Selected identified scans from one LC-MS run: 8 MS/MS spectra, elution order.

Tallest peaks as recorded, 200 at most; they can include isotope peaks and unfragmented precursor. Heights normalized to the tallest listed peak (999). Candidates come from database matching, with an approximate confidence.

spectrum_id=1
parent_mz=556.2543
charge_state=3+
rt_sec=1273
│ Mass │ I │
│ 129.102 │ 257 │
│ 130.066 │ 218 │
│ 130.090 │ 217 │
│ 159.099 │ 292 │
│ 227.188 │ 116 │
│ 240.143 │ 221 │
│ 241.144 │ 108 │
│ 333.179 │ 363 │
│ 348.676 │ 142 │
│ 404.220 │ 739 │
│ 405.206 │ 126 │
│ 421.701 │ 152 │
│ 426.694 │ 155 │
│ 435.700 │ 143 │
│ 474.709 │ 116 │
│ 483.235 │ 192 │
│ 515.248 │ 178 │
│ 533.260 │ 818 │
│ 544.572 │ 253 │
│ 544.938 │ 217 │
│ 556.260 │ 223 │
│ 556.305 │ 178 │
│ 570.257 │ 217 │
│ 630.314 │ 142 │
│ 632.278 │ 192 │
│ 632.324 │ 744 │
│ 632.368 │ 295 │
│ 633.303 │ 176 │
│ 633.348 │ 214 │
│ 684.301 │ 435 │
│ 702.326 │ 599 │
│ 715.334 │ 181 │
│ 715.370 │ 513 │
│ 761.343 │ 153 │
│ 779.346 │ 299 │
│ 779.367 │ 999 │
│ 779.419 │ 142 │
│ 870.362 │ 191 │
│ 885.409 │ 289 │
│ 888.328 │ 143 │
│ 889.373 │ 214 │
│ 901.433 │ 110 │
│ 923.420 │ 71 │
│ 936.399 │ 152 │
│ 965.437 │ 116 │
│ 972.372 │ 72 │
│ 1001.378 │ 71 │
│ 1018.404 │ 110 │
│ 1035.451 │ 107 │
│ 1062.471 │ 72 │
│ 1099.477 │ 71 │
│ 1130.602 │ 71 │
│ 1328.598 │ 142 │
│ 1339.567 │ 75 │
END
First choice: EKSDQNWM(ox)VEAGEK
Confidence: fairly confident
Fragment annotation:
mz,ion
129.102,y1-H2O
130.066,y2-NH3 2+
130.090,y1-NH3
240.143,b2-H2O
333.179,y3
404.220,y4
435.700,b7-H2O 2+
474.709,y8-NH3 2+
483.235,y8 2+
515.248,y5-H2O
533.260,y5
556.260,precursor 3+
570.257,b5-H2O
632.278,b10 2+
632.324,y6
684.301,b6-H2O
702.326,b6
715.370,y7-CH4SO
761.343,y7-H2O
779.367,y7
870.362,b7-H2O
965.437,y8
1018.404,b8-NH3
1035.451,b8
1062.471,y9-NH3

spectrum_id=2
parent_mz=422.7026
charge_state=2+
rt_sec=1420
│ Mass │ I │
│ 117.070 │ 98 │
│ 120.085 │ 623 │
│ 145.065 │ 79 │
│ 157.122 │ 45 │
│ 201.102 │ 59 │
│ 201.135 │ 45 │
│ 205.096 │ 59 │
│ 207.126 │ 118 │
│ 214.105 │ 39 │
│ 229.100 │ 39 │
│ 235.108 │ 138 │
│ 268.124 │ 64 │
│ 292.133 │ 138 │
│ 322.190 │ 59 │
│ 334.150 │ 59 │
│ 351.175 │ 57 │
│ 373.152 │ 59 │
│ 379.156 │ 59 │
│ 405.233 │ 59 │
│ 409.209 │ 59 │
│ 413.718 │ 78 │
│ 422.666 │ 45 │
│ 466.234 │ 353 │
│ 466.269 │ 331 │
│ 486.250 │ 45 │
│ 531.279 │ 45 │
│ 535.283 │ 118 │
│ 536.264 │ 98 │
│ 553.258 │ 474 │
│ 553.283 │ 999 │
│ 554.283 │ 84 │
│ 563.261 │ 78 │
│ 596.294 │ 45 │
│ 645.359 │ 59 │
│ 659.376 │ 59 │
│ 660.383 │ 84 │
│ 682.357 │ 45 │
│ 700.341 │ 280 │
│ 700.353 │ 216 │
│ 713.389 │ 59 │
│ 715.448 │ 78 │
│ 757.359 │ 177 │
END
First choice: SGFSGSFR
Confidence: confident
Fragment annotation:
mz,ion
117.070,a2
145.065,b2
205.096,int(GF)
235.108,int(FS)
268.124,y5-H2O 2+
292.133,b3
322.190,y2
379.156,b4
409.209,y3
466.234,y4
535.283,y5-H2O
536.264,y5-NH3
553.283,y5
554.283,y5 13C
682.357,y6-H2O
700.341,y6
757.359,y7

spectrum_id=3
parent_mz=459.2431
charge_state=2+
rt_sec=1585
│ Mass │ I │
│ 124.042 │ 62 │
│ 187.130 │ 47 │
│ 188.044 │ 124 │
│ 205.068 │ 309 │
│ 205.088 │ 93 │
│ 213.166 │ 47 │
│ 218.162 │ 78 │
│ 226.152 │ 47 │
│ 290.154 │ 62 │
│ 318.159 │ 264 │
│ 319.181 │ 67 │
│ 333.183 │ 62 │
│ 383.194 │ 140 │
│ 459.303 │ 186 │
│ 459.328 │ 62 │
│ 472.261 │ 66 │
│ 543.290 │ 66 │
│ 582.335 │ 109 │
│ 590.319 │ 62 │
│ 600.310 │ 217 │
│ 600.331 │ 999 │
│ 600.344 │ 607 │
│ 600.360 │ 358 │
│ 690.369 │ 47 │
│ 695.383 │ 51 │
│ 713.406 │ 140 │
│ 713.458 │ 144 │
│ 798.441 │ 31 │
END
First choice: GM(ox)IPGLDAK
Confidence: fairly confident
Fragment annotation:
mz,ion
205.068,b2
218.162,y2
290.154,a3
318.159,b3
333.183,y3
383.194,int(PGLD)
582.335,y6-H2O
600.331,y6
695.383,y7-H2O
713.406,y7

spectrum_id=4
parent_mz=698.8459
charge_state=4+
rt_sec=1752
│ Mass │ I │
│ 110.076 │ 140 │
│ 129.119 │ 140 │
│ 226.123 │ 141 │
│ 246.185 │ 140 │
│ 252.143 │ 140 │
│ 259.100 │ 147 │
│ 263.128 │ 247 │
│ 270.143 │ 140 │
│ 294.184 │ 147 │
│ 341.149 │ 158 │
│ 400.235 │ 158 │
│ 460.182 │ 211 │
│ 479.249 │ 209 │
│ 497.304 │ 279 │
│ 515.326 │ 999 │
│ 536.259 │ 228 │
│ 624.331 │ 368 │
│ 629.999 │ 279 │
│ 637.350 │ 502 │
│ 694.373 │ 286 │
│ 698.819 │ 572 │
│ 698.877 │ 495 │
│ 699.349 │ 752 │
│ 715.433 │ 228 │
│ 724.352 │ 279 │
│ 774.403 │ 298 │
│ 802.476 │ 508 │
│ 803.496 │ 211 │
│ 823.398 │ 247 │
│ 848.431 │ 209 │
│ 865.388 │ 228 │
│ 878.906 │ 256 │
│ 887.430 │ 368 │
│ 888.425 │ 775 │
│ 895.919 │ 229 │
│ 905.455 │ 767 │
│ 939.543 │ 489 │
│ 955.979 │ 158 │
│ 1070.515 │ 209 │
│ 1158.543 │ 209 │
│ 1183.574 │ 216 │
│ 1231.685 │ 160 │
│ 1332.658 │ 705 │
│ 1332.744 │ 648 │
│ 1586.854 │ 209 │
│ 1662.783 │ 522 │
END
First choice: GTVIHEPNGPQDTSQYEHSSIPATVK
Confidence: fairly confident
Fragment annotation:
mz,ion
226.123,int(PQ)
246.185,y2
270.143,int(PAT)
341.149,int(EPN)
497.304,y5-H2O
515.326,y5
629.999,y17 3+
637.350,b6
694.373,precursor-H2O 4+
715.433,y7
774.403,y14 2+
802.476,y8
823.398,y15-NH3 2+
848.431,b8
887.430,b9-H2O
888.425,b9-NH3
895.919,y16 2+
905.455,b9
939.543,y9
1231.685,y11
1662.783,y15

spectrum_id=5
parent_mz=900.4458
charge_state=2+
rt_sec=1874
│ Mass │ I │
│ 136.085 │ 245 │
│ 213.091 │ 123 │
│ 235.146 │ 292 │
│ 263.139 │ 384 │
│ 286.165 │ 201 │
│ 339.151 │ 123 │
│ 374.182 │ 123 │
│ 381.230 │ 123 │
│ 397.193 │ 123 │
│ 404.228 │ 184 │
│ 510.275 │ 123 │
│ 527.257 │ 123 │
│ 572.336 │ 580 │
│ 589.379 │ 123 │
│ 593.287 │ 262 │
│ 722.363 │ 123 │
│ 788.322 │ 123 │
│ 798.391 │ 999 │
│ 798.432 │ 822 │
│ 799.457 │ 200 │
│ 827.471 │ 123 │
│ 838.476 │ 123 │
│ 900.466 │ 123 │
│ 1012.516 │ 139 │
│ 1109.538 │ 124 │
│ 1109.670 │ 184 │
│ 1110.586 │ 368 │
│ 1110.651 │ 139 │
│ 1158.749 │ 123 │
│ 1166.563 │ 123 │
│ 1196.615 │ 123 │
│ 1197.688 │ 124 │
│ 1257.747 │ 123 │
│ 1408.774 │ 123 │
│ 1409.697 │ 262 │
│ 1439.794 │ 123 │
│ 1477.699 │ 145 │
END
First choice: VYEPDSPLTPEPATQR
Confidence: fairly confident
Fragment annotation:
mz,ion
235.146,a2
263.139,b2
374.182,b3-H2O
404.228,y3
572.336,y5
788.322,b7
798.391,y7
1012.516,y9
1196.615,y11

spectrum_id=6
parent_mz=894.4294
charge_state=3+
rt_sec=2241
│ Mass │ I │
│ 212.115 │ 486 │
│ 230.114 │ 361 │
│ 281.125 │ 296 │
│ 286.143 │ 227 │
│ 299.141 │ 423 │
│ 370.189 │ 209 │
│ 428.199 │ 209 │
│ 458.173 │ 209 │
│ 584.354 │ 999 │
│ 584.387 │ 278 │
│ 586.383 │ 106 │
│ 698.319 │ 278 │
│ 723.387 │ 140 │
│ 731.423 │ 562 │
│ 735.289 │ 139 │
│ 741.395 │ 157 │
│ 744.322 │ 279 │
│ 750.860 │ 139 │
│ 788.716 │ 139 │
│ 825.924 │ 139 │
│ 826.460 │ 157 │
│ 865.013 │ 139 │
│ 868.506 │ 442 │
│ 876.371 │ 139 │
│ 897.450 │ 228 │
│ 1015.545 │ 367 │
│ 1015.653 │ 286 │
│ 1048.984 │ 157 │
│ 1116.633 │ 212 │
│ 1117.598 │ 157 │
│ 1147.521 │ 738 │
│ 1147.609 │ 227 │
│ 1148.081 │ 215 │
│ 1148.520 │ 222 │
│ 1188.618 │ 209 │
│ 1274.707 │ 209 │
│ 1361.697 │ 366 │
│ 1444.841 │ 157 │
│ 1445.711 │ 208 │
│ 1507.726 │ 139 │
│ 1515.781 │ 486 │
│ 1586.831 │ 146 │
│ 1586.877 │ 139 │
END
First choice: ASAASPTSTDAAAAM(ox)SSATFHFPAAAVR
Confidence: fairly confident
Fragment annotation:
mz,ion
230.114,b3
286.143,int(SPT)
584.354,y6
731.423,y7
825.924,y16 2+
868.506,y8
1015.545,y9
1116.633,y10
1147.521,y23 2+
1274.707,y12
1361.697,y13
1515.781,y15-CH4SO
1586.831,y16-CH4SO

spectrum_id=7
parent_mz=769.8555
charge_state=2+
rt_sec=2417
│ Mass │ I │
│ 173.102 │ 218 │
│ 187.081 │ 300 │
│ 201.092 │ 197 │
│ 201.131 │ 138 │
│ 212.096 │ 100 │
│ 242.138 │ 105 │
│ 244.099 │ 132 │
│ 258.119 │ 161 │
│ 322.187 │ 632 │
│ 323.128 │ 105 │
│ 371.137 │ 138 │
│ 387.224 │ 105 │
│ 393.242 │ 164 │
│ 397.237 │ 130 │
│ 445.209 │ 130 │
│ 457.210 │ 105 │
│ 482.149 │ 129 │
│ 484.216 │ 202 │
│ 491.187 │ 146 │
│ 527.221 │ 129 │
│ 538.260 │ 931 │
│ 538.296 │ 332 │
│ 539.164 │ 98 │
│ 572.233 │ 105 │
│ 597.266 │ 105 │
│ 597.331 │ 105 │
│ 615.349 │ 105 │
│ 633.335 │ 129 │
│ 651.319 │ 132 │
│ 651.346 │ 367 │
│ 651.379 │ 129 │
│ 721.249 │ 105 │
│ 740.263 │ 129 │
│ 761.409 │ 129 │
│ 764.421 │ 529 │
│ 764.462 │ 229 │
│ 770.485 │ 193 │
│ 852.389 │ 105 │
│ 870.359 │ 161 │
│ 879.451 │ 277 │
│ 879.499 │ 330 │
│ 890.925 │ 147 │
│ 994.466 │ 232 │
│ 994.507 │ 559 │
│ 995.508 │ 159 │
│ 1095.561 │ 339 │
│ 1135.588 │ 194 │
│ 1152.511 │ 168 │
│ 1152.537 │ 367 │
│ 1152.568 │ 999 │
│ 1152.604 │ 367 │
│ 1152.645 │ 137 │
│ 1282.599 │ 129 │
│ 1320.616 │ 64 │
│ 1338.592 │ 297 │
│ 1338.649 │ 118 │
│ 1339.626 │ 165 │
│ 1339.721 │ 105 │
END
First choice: EAGEGTDDLISEFR
Confidence: confident
Fragment annotation:
mz,ion
201.092,b2
322.187,y2
527.221,b6-H2O
538.260,y4
633.335,y5-H2O
651.346,y5
764.421,y6
870.359,b9-H2O
879.451,y7
994.466,y8
1095.561,y9
1152.568,y10
1320.616,y12-H2O
1338.592,y12

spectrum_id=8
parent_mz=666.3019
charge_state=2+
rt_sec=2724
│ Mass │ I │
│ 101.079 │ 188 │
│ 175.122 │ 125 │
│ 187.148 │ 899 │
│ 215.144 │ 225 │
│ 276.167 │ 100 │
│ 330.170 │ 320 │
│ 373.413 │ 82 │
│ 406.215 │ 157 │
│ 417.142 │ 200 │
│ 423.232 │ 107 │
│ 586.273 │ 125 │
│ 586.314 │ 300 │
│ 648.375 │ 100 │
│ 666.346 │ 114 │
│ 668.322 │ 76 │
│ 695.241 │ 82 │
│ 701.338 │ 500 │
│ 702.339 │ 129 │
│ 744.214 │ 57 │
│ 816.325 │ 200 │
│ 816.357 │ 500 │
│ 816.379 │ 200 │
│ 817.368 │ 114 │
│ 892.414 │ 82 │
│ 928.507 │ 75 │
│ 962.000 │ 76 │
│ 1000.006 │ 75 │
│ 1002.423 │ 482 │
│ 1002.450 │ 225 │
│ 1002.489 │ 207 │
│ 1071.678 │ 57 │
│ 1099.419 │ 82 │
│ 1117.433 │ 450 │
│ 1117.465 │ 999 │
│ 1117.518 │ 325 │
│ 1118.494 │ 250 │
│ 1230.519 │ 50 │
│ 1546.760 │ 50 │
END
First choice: TIDWDDYFTR
Confidence: confident
Fragment annotation:
mz,ion
175.122,y1
187.148,a2
215.144,b2
276.167,y2
330.170,b3
406.215,y3-NH3
417.142,int(DWD)
423.232,y3
586.314,y4
701.338,y5
702.339,y5 13C
816.357,y6
817.368,y6 13C
1002.423,y7
1099.419,y8-H2O
1117.465,y8
1230.519,y9

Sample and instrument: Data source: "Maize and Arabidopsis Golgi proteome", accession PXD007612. Organisms in this study: Arabidopsis thaliana and Zea mays. Protein cleavage by trypsin. Measured on TripleTOF 5600.